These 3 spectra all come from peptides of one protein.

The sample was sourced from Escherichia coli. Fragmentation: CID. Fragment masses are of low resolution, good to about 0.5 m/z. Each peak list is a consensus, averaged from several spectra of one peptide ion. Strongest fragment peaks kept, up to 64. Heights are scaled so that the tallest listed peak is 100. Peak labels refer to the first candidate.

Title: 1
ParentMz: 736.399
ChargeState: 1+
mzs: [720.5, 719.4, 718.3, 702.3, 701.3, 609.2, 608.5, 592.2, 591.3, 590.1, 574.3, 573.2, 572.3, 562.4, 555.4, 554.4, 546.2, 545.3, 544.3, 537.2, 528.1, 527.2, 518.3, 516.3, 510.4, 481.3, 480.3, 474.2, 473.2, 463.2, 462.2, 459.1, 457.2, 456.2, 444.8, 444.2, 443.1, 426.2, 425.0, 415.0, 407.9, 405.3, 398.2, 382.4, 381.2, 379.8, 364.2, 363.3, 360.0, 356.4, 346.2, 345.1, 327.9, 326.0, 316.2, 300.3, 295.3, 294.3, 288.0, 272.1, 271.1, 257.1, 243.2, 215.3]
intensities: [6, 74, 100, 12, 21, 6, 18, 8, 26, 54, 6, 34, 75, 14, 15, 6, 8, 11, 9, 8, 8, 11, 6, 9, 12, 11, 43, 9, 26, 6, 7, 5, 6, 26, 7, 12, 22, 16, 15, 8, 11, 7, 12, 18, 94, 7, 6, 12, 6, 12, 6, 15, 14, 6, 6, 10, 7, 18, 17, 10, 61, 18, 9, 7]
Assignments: y2 at 294.3, y3 at 381.2, y4 at 480.3, b3 at 257.1, b5 at 443.1, b6 at 590.1, b6-H2O at 572.3, precursor-H2O at 718.3, y3 13C at 382.4, y4 13C at 481.3, b6-H2O 13C at 573.2
Peptide: AGQVSFK [almost certain]

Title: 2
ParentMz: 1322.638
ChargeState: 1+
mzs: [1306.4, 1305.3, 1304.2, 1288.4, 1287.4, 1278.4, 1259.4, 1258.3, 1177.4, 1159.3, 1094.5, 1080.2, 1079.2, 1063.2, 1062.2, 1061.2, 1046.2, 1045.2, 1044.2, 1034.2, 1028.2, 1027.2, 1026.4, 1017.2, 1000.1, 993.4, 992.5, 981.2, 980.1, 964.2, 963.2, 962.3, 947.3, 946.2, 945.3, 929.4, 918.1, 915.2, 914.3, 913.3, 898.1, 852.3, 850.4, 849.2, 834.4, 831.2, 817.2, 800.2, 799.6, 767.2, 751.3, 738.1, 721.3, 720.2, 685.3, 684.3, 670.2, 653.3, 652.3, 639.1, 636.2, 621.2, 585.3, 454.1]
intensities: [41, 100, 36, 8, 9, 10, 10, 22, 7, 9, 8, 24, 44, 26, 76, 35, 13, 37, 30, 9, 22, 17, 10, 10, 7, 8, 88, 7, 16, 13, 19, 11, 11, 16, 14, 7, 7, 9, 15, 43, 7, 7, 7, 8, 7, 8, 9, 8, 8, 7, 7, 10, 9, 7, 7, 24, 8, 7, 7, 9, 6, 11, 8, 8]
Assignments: y6 at 684.3, y8 at 913.3, y9 at 1028.2, b5 at 639.1, b6 at 738.1, b8 at 980.1, b9 at 1079.2, b8-H2O at 962.3, b9-H2O at 1061.2, b9-NH3 at 1062.2, precursor-H2O at 1304.2, precursor-NH3 at 1305.3, y6 13C at 685.3, y8 13C at 914.3, b8 13C at 981.2, b9-NH3 13C at 1063.2, b9 13C at 1080.2
Peptide: FFDNDVNQVPK [almost certain]

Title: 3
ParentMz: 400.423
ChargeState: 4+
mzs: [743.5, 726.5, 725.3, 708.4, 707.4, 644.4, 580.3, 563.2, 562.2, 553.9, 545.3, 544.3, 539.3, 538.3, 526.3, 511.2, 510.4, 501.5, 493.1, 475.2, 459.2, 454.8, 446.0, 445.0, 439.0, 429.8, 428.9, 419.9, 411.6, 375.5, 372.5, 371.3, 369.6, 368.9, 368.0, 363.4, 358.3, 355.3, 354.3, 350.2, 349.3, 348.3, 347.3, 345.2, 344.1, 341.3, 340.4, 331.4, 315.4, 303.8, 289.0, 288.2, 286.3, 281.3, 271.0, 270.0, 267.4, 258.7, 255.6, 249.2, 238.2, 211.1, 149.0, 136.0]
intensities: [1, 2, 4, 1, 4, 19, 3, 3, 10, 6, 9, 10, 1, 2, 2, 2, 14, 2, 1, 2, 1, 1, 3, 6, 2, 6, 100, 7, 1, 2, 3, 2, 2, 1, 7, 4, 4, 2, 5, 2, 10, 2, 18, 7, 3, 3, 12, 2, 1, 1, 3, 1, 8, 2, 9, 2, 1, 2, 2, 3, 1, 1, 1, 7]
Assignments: y5^2 at 347.3, y6^2 at 428.9, y6^3 at 286.3, y7^2 at 510.4, y8^2 at 553.9, b5 at 580.3, b10^2 at 644.4, b6-H2O at 725.3, b5-H2O or b9-H2O^2 at 562.2, immonium Y at 136.0
Peptide: EHPESYYSFM[Oxidation]HR [almost certain]

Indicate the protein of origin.
Glucosamine-6-phosphate deaminase (nagB, P0A759).

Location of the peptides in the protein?
AGQVSFK (58-64), EHPESYYSFMHR (80-91), FFDNDVNQVPK (173-183).

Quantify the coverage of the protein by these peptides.
The covered part amounts to 30 of 266 residues (11%).